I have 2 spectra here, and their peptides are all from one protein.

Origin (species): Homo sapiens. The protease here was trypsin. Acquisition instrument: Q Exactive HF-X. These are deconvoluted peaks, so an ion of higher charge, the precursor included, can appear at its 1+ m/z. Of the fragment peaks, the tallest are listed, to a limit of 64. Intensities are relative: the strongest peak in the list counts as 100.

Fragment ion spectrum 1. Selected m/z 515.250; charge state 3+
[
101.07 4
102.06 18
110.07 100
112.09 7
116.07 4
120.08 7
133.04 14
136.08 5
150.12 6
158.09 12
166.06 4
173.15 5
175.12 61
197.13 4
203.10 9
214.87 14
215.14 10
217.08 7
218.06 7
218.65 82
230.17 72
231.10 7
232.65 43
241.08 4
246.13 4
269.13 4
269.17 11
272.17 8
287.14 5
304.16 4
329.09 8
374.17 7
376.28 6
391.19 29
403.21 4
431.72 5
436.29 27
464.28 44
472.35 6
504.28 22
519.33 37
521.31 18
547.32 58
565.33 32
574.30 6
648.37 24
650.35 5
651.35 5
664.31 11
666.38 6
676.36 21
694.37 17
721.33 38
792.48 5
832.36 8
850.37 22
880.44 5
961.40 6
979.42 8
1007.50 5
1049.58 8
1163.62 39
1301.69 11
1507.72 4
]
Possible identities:
1) (tmt)-PHTEEGC(cam)LSER (prob. 99%)
Ions assigned:
ion	m/z
imm E	102.06
imm H	110.07
imm R-NH3	112.09
imm C(cam)	133.04
y1-NH3	158.09
y1	175.12
internal-TE-CO	203.10
internal-SE	217.08
internal-GC(cam)	218.06
tag ion	230.17
internal-TE	231.10
b2++	232.65
y2-NH3	287.14
y2	304.16
y3-NH3	374.17
y3	391.19
b5-H2O++	403.21
b6-H2O++	431.72
a2	436.29
b2	464.28
y4	504.28
b3-H2O	547.32
b3	565.33
y5	664.31
a4	666.38
b4-H2O	676.36
b4	694.37
y6	721.33
y7-H2O	832.36
y7	850.37
b6	880.44
y8-H2O	961.40
y8	979.42

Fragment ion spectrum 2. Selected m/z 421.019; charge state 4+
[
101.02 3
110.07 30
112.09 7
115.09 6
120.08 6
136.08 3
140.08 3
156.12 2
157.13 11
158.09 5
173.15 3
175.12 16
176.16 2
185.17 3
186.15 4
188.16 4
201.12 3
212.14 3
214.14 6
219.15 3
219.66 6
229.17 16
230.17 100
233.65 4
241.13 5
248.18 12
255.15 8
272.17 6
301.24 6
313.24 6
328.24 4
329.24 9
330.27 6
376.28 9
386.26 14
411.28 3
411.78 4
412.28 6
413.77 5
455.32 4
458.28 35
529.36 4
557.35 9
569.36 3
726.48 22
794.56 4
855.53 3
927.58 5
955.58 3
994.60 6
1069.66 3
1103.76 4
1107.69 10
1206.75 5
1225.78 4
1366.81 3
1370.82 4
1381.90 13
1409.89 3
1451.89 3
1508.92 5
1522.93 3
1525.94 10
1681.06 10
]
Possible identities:
1) (tmt)-K(succ)VIREPK(tmt)PR (prob. 90%)
Ions assigned:
ion	m/z
imm R-NH3	112.09
y1-NH3	158.09
y1	175.12
tag ion	230.17
y2-NH3	255.15
y2	272.17
b4++	413.77
b1	458.28
a2	529.36
b2	557.35
y4	726.48
y5	855.53
a5	927.58
b5	955.58
y6-NH3	994.60
y7-NH3	1107.69
y8-NH3	1206.75
a7	1381.90
b7	1409.89
precursor	1681.06

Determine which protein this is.
Fatty acid synthase (FASN, P49327).